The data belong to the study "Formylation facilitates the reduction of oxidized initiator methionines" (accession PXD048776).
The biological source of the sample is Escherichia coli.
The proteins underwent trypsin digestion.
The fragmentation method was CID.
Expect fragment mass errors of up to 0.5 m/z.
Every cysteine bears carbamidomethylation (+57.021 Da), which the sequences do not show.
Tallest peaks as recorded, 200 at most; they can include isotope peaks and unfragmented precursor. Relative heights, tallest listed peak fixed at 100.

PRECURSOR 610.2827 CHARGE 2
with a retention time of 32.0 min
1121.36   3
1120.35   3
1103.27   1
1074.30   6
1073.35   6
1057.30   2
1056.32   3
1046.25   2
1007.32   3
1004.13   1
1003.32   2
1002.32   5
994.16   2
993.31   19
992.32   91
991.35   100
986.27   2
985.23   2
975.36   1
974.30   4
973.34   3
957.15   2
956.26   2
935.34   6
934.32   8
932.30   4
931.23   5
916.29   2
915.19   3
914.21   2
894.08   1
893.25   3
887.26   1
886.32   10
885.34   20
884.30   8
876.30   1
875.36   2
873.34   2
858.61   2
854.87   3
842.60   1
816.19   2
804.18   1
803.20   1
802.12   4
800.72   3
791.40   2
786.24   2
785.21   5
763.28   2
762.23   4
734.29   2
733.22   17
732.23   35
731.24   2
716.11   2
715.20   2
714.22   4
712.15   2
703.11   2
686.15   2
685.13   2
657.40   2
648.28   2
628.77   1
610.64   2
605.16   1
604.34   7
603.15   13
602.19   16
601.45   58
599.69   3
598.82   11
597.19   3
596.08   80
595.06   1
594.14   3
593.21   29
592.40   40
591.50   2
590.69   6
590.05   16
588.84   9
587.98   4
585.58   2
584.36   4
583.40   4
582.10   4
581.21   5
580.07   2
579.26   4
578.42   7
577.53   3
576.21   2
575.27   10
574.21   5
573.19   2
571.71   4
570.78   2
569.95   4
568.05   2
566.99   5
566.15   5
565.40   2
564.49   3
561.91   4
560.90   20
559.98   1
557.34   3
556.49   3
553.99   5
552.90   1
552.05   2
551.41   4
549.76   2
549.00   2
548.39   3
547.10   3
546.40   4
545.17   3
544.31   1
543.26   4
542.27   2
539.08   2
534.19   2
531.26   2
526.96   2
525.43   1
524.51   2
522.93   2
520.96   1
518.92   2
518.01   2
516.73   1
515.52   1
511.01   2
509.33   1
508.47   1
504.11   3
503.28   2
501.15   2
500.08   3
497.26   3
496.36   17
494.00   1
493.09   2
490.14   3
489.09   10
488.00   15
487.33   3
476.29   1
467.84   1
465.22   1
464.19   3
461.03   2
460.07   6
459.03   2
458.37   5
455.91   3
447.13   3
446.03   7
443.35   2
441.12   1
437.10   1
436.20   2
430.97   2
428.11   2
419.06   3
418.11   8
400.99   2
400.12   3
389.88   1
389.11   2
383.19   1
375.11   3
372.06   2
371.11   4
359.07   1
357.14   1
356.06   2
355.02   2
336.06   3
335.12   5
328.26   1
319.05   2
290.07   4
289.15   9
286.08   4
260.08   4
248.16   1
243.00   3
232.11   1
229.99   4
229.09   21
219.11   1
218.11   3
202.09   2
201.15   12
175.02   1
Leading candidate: VEGW[Oxidation]ENAEAAK
Probability correct: 0.75
Lower-ranked matches: none found
What each peak is: y2 at 218.11, y3 at 289.15, y4 at 418.11, y7 at 732.23, y8 at 934.32, y9 at 991.35, y9²⁺ at 496.36, y10 at 1120.35, y10²⁺ at 560.90, b2 at 229.09, b3 at 286.08, b4 at 488.00, b6 at 731.24, b8 at 931.23, b9 at 1002.32, b10 at 1073.35, y9-H2O at 973.34, b7-NH3 at 785.21, b8-NH3 at 914.21, b10-NH3 at 1056.32, a4 at 460.07, a2 or y2-NH3 at 201.15, p-H2O²⁺ at 601.45, p-NH3²⁺ at 602.19, y4 13C at 419.06, y7 13C at 733.22, b7-NH3 13C at 786.24, b9 13C at 1003.32, b10-NH3 13C at 1057.30